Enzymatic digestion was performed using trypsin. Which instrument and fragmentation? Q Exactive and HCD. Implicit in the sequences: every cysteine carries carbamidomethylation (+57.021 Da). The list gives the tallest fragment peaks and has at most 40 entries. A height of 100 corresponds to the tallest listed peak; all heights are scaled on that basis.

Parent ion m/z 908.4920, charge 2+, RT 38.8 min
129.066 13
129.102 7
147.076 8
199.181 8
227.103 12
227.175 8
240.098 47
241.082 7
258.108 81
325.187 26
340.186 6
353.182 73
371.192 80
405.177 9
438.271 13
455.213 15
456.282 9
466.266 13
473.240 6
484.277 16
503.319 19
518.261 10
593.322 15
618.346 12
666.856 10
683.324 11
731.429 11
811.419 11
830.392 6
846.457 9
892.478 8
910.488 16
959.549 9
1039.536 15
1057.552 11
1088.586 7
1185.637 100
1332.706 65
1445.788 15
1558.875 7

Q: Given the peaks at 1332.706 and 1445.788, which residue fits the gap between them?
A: A gap of 113.082 fits leucine or isoleucine (L/I), residue mass 113.084.

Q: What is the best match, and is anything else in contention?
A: EQLIFPEIDIDKVEK, firm, 99%

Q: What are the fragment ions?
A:
y(4): 503.319
y(5): 618.346
y(6): 731.429
y(7): 846.457
y(8): 959.549
y(9): 1088.586
y(10): 1185.637
y(10)++: 593.322
y(11): 1332.706
y(11)++: 666.856
y(12): 1445.788
y(13): 1558.875
b(2): 258.108
b(3): 371.192
b(4): 484.277
y(1)-H2O: 129.102
b(2)-H2O: 240.098
b(2)-NH3: 241.082
b(3)-H2O: 353.182
b(4)-H2O: 466.266
a(4): 456.282
int(LI-CO): 199.181
int(PE): 227.103
int(LI): 227.175
int(PEI): 340.186
int(PEID): 455.213
int(PEIDID): 683.324

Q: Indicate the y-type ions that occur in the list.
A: y4, y5, y6, y7, y8, y9, y10, y11, y12 and y13.

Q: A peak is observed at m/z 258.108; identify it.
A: m/z 258.108 = b(2); the first 2 residues (EQ), charge 1+.

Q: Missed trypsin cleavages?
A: Total missed: 1 (after K12).

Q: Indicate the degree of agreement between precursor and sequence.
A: The m/z calculates to 908.4906, so the error is +1.6 ppm.